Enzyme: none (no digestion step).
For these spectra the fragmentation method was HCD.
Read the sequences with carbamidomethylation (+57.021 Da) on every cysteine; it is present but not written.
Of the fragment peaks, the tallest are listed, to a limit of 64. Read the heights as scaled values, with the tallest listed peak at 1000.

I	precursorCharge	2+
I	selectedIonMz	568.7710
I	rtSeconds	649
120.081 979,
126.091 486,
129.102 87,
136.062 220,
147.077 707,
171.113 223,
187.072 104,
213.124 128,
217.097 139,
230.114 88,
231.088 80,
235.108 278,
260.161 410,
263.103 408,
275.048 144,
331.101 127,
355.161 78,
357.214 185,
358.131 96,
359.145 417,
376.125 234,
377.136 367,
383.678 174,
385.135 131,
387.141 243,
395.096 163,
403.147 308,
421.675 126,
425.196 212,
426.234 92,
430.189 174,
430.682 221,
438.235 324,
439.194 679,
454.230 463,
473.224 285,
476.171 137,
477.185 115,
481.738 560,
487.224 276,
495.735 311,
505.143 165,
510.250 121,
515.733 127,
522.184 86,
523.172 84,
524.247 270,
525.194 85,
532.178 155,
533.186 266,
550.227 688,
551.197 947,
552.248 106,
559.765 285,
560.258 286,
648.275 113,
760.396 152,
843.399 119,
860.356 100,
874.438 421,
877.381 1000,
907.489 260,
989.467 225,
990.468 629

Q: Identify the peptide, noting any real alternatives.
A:
1. FDNDRTQLGA (prob. 0.99)

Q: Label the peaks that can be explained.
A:
immonium F 120.081
y2 147.077
int LG 171.113
int TQ 230.114
a2 235.108
y3 260.161
b2 263.103
b7-H2O(2+) 430.189
b7-NH3(2+) 430.682
b7(2+) 439.194
b8-NH3(2+) 487.224
b8(2+) 495.735
b9-NH3(2+) 515.733
b9(2+) 524.247
p-H2O(2+) 559.765
p-NH3(2+) 560.258
b5 648.275
y7 760.396
b7-NH3 860.356
y8 874.438
b7 877.381
y9 989.467
b8 990.468

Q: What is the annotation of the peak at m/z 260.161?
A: The peak at m/z 260.161 belongs to y3, i.e. the last 3 residues (LGA), charge 1+.

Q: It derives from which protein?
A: Nuclear transport factor 2 (NUTF2, P61970), residues 22 to 31.

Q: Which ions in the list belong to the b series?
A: b2, b5, b7, b8 and b9.

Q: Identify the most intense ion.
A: The ion observed at m/z 877.381 is b7. It represents the first 7 residues (FDNDRTQ), charge 1+.